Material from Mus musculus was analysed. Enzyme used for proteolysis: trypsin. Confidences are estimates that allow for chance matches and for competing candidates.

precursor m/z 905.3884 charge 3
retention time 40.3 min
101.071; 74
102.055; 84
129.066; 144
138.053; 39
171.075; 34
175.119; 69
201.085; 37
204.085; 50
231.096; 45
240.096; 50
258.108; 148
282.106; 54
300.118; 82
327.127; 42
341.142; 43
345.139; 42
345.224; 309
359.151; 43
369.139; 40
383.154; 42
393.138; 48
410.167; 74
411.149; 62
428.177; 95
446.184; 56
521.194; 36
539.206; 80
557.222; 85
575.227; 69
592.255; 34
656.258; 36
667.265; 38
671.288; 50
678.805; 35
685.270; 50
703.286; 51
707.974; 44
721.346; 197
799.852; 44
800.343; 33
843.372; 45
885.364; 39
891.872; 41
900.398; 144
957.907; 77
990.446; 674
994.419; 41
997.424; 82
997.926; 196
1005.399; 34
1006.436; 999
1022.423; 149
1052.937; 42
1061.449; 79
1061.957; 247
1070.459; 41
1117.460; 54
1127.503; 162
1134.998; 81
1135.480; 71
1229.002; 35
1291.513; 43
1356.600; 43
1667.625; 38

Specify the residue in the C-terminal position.
R (arginine).

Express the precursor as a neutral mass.
That works out to 2713.143 Da: (m/z − 1.00728) × 3.

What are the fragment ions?
175.119 -> y1 +R | 345.224 -> y3 +GL | 721.346 -> y7 | 990.446 -> y10 +PGD | 1127.503 -> y11 +H | 1356.600 -> y13 +TQ | 678.805 -> y13^2+ | 799.852 -> y15^2+ +NQ | 843.372 -> y16^2+ +S | 900.398 -> y17^2+ +N | 957.907 -> y18^2+ +D | 1006.436 -> y19^2+ +P | 1070.459 -> y20^2+ +Q | 1134.998 -> y21^2+ +E | 129.066 -> b2 +GA | 258.108 -> b3 +E | 345.139 -> b4 +S | 446.184 -> b5 +T | 575.227 -> b6 +E | 703.286 -> b7 +Q | 800.343 -> b8 +P | 891.872 -> y17-NH3^2+ | 997.926 -> y19-NH3^2+ | 1061.449 -> y20-H2O^2+ | 1061.957 -> y20-NH3^2+ | 240.096 -> b3-H2O | 327.127 -> b4-H2O | 428.177 -> b5-H2O | 557.222 -> b6-H2O | 685.270 -> b7-H2O | 101.071 -> a2 | 201.085 -> internal AE | 231.096 -> internal TE | 341.142 -> internal QPD | 656.258 -> internal PDNSNQ | 102.055 -> E immonium

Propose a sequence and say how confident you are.
GAESTEQPDNSNQTQHPGDSSSDGLR
Chance of being right: 99%

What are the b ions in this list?
b2, b3, b4, b5, b6, b7 and b8.

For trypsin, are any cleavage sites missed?
No missed cleavages.